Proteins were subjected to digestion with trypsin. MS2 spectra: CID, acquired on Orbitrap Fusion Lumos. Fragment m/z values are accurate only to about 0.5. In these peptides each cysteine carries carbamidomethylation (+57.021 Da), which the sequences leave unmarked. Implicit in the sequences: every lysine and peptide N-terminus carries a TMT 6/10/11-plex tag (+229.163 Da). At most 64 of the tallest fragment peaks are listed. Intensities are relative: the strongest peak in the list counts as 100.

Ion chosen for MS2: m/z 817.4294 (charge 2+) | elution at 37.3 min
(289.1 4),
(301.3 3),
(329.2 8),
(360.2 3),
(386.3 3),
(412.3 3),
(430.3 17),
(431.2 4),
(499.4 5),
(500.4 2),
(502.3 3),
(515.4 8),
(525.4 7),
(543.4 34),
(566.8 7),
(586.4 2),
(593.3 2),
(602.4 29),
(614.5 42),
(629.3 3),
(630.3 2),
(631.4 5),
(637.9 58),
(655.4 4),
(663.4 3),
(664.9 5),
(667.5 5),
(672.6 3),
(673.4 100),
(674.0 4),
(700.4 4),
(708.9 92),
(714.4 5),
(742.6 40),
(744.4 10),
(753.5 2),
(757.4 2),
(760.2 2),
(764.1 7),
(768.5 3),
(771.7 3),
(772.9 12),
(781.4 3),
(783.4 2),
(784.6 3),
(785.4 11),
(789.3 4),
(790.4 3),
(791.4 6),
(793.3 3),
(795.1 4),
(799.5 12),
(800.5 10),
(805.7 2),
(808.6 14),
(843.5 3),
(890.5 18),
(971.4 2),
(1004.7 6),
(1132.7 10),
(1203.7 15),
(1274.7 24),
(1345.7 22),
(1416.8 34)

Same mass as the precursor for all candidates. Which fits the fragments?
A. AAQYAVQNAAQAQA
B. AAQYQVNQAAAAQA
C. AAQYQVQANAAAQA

B
Matched b and y fragment ions: 8 for A, 19 for B and 15 for C.

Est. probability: 99%
Fragment annotation: y3 at 289.1, b1 at 301.3, y4 at 360.2, y6 at 502.3, b4 at 663.4, y8 at 744.4, b5 at 791.4, p-H2O++ at 808.6, y9 at 843.5, b6 at 890.5, b7 at 1004.7, b8 at 1132.7, b9 at 1203.7, b10 at 1274.7, b11 at 1345.7, b12 at 1416.8